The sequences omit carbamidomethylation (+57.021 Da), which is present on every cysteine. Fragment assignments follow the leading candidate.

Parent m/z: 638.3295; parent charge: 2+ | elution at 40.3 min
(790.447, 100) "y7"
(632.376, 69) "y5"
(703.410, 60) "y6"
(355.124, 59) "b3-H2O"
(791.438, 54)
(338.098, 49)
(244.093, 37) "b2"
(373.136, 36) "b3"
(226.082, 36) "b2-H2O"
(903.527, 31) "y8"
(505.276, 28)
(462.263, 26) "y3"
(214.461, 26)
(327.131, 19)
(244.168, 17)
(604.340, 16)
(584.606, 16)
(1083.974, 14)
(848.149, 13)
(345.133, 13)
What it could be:
1. ENELSAGLSK(lac)R 90%
Modifications: lactylation on K10
Backbone bonds with an ion: 6 of 10
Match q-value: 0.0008
Neutral mass: 1274.644 Da

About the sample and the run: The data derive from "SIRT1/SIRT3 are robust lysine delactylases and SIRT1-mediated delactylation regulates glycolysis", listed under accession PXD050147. organism=Homo sapiens. The sample: strain: HepG2; material: cells; health: hepatoblastoma; genotype: wild type; extract: lysine lactylation peptide enrichment (pan anti-Kla). Protein cleavage by trypsin. Data were collected with HCD fragmentation on Q Exactive HF.